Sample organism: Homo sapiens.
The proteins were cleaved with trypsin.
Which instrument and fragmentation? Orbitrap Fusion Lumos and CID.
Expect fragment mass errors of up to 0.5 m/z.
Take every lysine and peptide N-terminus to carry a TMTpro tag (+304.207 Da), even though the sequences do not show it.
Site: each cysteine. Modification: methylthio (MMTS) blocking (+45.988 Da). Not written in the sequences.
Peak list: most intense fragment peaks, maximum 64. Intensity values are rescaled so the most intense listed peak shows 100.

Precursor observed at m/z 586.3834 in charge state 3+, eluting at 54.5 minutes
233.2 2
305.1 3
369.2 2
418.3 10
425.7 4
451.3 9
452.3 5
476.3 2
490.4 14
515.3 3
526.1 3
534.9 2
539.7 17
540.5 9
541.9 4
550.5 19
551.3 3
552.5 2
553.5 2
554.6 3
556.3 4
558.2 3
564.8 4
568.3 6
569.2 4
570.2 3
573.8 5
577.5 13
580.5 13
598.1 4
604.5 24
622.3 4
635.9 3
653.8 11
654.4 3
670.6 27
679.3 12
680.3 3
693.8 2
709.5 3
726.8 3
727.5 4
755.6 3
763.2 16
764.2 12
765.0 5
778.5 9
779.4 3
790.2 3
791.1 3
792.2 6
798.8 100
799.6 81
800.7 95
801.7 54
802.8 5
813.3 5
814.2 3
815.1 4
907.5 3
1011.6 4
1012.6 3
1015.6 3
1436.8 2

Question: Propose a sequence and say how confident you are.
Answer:
1. IKEVEVK 0.99

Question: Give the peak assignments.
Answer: 418.3: b1+, 451.3: y1+, 490.4: b3++, 539.7: b4++, 550.5: y2+, 551.3: y2+ M+1, 580.5: p-H2O+++, 604.5: b5++, 653.8: b6++, 670.6: y6++, 679.3: y3+, 680.3: y3+ M+1, 778.5: y4+, 779.4: y4+ M+1, 907.5: y5+

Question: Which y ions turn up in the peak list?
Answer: y1, y2, y3, y4, y5 and y6.

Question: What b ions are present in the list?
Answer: b1, b3, b4, b5 and b6.

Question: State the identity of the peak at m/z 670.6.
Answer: Ion y6++ is the peak at m/z 670.6: the last 6 residues (KEVEVK), charge 2+.